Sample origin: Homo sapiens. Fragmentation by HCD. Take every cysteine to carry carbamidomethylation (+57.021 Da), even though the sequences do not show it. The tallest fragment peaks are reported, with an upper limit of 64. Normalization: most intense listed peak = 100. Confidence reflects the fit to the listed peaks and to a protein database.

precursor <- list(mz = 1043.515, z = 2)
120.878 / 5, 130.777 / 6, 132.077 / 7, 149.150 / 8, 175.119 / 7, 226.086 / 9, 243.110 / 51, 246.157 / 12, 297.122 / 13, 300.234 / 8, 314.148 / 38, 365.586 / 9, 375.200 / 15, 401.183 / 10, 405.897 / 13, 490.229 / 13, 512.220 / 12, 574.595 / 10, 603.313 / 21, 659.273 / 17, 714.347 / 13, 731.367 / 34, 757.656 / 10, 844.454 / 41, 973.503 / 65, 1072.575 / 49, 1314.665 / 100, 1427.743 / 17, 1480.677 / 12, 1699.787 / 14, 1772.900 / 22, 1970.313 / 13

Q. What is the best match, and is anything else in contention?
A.
- NQASEEINQVELQLDEAR - 99%

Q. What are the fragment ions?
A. y1 +R 175.12 | y2 +A 246.16 | y3 +E 375.20 | y4 +D 490.23 | y5 +L 603.31 | y6 +Q 731.37 | y7 +L 844.45 | y8 +E 973.50 | y9 +V 1072.58 | y11 +NQ 1314.67 | y12 +I 1427.74 | y15 +SEE 1772.90 | b2 +NQ 243.11 | b3 +A 314.15 | b4 +S 401.18 | b6 +EE 659.27 | y6-17 714.35 | b2-17 226.09 | b3-17 297.12 | b5-18 512.22

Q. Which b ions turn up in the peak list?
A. b2, b3, b4 and b6.

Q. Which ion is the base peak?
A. The peak at m/z 1314.665 is the ion y11, which here means the last 11 residues (NQVELQLDEAR), charge 1+.

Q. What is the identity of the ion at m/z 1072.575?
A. The ion y9 gives the peak at m/z 1072.575; it corresponds to the last 9 residues (VELQLDEAR), charge 1+.